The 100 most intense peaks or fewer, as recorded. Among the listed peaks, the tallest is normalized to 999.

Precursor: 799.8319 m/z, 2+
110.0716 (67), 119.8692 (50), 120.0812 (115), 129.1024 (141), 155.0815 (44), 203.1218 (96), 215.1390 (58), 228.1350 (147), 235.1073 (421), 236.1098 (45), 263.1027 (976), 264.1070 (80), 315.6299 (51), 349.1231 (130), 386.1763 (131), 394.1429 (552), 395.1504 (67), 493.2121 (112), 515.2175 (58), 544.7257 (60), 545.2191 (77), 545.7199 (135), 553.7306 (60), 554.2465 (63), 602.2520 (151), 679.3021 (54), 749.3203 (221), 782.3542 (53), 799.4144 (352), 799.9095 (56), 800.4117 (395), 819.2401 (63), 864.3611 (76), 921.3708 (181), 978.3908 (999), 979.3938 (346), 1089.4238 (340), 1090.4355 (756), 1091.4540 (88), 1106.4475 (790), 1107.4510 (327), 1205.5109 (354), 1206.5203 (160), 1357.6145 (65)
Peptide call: DFMVQGGDFSEGN[Ammonia-loss]GR
Match confidence: 70%
Identified fragments: 386.1763 y4 | 515.2175 y5 +E | 602.2520 y6 +S | 749.3203 y7 +F | 921.3708 y9 +GD | 978.3908 y10 +G | 1106.4475 y11 +Q | 553.7306 y11(2+) | 1205.5109 y12 +V | 263.1027 b2 +DF | 394.1429 b3 +M | 493.2121 b4 +V | 1089.4238 y11-NH3 | 544.7257 y11-H2O(2+) | 545.2191 y11-NH3(2+) | 235.1073 a2 | 228.1350 internal-VQ | 120.0812 imm(F) | 236.1098 a2+i | 264.1070 b2+i | 395.1504 b3+i | 979.3938 y10+i | 1107.4510 y11+i | 1206.5203 y12+i

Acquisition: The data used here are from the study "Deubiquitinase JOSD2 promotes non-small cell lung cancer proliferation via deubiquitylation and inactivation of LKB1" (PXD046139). The sample was obtained from Homo sapiens. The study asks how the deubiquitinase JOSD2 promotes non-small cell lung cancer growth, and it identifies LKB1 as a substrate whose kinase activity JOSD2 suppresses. The sample: material: cell lysate affinity pull-down. For digestion, trypsin was used. Mass spectrometer: Q Exactive Plus. Fragmentation method: HCD.